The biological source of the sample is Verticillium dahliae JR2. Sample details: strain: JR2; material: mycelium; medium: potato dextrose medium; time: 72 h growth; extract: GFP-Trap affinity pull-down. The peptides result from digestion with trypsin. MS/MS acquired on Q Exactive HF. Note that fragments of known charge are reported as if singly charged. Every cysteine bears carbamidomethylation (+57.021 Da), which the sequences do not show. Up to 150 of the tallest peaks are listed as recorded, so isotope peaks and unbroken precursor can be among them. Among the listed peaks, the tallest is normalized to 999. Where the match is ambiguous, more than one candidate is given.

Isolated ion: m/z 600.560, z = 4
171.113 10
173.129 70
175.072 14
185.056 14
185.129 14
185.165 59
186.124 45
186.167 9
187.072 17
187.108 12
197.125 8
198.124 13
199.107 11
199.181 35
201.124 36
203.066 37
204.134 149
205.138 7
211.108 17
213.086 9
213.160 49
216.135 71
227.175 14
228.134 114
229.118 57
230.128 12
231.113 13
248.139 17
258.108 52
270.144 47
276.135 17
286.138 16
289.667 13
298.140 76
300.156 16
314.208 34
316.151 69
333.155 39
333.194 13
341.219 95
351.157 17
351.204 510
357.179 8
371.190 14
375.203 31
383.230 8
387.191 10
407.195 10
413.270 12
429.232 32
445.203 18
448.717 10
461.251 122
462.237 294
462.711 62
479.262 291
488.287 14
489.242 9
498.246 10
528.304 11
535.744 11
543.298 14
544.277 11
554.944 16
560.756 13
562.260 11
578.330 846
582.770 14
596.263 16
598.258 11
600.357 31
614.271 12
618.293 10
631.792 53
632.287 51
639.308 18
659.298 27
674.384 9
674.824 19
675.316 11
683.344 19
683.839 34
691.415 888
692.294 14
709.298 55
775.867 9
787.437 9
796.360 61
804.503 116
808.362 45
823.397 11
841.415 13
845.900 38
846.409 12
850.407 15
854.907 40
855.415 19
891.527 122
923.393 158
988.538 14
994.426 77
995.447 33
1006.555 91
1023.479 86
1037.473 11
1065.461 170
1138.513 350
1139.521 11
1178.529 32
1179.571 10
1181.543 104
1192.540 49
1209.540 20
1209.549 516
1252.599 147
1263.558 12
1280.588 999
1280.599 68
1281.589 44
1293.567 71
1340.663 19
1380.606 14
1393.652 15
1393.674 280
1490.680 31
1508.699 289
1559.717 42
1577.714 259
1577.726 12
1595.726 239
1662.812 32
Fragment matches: 204.134 is y2, 351.204 is y3, 479.262 is y4, 578.330 is y5, 289.667 is y5++, 691.415 is y6, 804.503 is y7, 891.527 is y8, 1006.555 is y9, 216.135 is b2, 445.203 is b5, 544.277 is b6, 659.298 is b7, 796.360 is b8, 462.711 is b9++, 1023.479 is b10, 1138.513 is b11, 1209.549 is b12, 1280.588 is b13, 1393.674 is b14, 1508.699 is b15, 1595.726 is b16, 854.907 is b17++, 186.124 is y2-H2O, 187.108 is y2-NH3, 333.194 is y3-H2O, 461.251 is y4-H2O, 462.237 is y4-NH3, 674.384 is y6-NH3, 988.538 is y9-H2O, 198.124 is b2-H2O, 199.107 is b2-NH3, 560.756 is b11-H2O++, 1263.558 is b13-NH3, 631.792 is b13-H2O++, 1490.680 is b15-H2O, 1577.714 is b16-H2O, 845.900 is b17-H2O++, 1252.599 is a13, 173.129 is int SL-CO, 175.072 is int DS-CO, 185.056 is int DS-H2O, 185.129 is int AL, 185.165 is int LV-CO, 187.072 is int DA, 199.181 is int LL-CO, 201.124 is int SL, 203.066 is int DS, 213.160 is int LV, 227.175 is int LL, 228.134 is int QV, 229.118 is int LD, 248.139 is int QF-CO, 258.108 is int DAA, 276.135 is int QF, 286.138 is int VDA, 298.140 is int LDS-H2O, 300.156 is int ALD, 314.208 is int SLL, 316.151 is int LDS, 333.155 is int QFG, 341.219 is int LVQ, 357.179 is int VDAA, 371.190 is int DAAL, 375.203 is int VQF, 387.191 is int ALDS, 429.232 is int LDSL, 488.287 is int LVQF, 186.167 is int LV-CO 13C, 205.138 is y2 13C, 846.409 is b17-H2O++ 13C, 855.415 is b17++ 13C, 1139.521 is b11 13C, 1281.589 is b13 13C
Putative peptide: SKGGDVDHQVDAALDSLLVQFGK
Estimated probability: 0.99
Modified residues: none
Chemical formula: C104H167N29O36
Monoisotopic mass: 2398.2129 Da
Source protein: Transaldolase (BJF96_g5255, A0A444RSW9)
Residues: 62-84
Taxon: Verticillium dahliae
Precursor neutral mass: 2398.211 Da